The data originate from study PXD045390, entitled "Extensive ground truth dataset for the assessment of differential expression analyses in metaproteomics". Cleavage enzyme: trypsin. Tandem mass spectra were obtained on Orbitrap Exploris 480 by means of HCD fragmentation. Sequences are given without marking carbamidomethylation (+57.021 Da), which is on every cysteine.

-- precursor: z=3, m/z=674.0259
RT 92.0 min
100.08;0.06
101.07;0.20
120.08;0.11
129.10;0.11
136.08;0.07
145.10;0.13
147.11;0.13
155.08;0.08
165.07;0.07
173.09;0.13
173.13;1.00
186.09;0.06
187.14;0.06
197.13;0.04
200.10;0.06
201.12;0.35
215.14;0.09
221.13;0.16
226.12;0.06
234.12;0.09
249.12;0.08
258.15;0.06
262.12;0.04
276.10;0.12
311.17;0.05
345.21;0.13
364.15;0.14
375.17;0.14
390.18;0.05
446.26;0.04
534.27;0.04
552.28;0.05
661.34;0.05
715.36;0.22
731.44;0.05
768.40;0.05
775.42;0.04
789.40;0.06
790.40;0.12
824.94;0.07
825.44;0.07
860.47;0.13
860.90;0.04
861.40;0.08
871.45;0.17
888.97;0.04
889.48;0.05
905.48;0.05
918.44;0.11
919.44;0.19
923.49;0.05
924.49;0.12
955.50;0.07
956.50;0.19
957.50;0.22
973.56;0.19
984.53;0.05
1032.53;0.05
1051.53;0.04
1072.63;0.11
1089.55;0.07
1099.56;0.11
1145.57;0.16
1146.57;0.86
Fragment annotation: {"immonium Q": 101.07, "b2": 173.09, "a2": 145.10, "y3": 345.21, "y1": 147.11, "y16^2": 924.49, "immonium F": 120.08, "y1-H2O": 129.10, "b2-H2O": 155.08, "y14^2": 824.94, "b3-H2O": 226.12, "y15^2 isotope": 889.48, "y13^2": 768.40, "y9": 1051.53, "y7": 775.42, "y15^2": 888.97}
Best match: ATAQLDQLKEFSETLPTK
Certainty: 90%
Modifications: none
Mass error: +1.7 ppm
Share of listed intensity explained: 19%
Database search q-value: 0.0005
Observed mass: 2019.056 Da
Stretches of unproven order: A1-T2, D6-K9, E10-F11, S12-L15, P16-T17
Further peaks fit a co-eluting peptide: TVGGLEDLDDAIK (2+, m/z 673.35): b2 201.12, b3 258.15, y4 446.26, y7 789.40, y8 918.44, y11 1145.57